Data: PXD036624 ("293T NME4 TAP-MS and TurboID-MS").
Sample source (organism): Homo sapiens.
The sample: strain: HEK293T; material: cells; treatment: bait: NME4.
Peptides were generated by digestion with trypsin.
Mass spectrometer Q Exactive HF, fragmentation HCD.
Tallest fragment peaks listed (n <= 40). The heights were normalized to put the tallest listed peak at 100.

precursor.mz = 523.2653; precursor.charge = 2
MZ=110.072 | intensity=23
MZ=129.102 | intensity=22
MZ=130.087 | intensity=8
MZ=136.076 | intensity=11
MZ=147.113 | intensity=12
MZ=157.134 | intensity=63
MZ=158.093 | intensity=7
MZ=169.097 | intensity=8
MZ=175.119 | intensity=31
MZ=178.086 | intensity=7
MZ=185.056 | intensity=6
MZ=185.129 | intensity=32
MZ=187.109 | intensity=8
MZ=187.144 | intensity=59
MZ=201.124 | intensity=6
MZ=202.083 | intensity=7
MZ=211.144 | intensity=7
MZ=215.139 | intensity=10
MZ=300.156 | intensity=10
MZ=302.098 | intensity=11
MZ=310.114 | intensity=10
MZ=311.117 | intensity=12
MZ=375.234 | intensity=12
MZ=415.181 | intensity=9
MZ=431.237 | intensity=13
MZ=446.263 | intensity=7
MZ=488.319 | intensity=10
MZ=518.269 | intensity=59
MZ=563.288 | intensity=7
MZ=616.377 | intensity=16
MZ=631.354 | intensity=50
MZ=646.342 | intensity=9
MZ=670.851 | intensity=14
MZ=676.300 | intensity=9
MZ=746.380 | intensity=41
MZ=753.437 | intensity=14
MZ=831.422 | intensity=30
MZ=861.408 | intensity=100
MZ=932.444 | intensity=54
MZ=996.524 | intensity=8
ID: LADDLSNAAR, 0.90
Mass error: -3.8 ppm | Bonds covered: 7 of 9 | Protein match: Magnesium transporter MRS2 homolog, mitochondrial (MRS2, Q9HD23) | Residues: 302-311 | Measured neutral mass: 1044.516 Da | Order taken from the database: N7-A9
Ion assignments: 157.134 [a2], 158.093 [y1-NH3], 175.119 [y1], 185.129 [b2], 201.124 [internal LS], 202.083 [internal SN], 300.156 [b3], 302.098 [internal ADD], 415.181 [b4], 431.237 [y4], 518.269 [y5], 631.354 [y6], 746.380 [y7], 861.408 [y8], 932.444 [y9]
Another precursor seems to contribute: VDNDENEHQLSLR [z=3] - 375.234 [y3], 488.319 [y4], 616.377 [y5], 753.437 [y6], 996.524 [y8]